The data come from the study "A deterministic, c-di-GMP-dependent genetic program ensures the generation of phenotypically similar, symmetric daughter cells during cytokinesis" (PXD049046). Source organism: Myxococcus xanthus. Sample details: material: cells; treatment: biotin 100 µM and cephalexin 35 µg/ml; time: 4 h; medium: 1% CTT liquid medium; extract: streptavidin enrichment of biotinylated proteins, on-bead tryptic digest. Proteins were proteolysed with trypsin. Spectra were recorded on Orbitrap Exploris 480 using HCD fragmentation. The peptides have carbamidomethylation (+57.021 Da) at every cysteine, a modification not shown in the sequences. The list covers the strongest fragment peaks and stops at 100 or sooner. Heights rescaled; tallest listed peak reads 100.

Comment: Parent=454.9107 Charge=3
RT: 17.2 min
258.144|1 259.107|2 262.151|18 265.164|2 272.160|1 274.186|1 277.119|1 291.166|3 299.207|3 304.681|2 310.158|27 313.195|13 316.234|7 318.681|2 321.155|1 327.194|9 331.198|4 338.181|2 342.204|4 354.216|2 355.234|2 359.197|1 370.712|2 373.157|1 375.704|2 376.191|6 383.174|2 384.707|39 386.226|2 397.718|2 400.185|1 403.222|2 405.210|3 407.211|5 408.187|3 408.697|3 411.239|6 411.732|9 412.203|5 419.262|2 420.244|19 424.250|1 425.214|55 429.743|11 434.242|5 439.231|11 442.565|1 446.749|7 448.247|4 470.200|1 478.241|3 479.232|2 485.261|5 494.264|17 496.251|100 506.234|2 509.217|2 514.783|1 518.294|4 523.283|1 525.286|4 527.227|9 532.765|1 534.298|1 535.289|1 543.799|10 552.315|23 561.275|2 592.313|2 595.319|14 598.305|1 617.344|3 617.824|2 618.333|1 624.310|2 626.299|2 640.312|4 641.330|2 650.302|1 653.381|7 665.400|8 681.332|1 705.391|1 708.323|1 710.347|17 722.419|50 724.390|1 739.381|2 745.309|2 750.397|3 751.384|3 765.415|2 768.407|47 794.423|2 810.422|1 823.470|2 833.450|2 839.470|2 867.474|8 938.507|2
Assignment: KLGK[+226.0776]DVAYSR
Probability: 0.85
Modifications: biotinylation on K4; Formula: C60H99N17O17S; Monoisotopic mass: 1361.7126 Da; Precursor mass error: -1.7 ppm; Matched intensity: 53%; Backbone bonds with an ion: 7 of 9; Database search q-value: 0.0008; Measured neutral mass: 1361.710 Da; Residues whose order the peaks leave open: K1-L2, S9-R10
What each peak is: {"y4": 496.251, "y3": 425.214, "b5": 768.407, "b5²⁺": 384.707, "y2": 262.151, "y6": 710.347, "y5": 595.319, "internal GK[+226.0776]D": 527.227, "b4²⁺": 327.194, "b6": 867.474, "b4": 653.381, "b5-NH3²⁺": 376.191, "internal GK[+226.0776]": 412.203, "b6²⁺": 434.242, "internal LGK[+226.0776]D": 640.312, "internal LGK[+226.0776]": 525.286, "b3": 299.207, "b5-NH3": 751.384, "y3-NH3": 408.187, "b5-H2O": 750.397, "y4-H2O": 478.241, "internal GK[+226.0776]DV": 626.299, "b7": 938.507, "b5-H2O²⁺": 375.704, "y8²⁺": 561.275, "b4-NH3²⁺": 318.681, "y7²⁺": 532.765}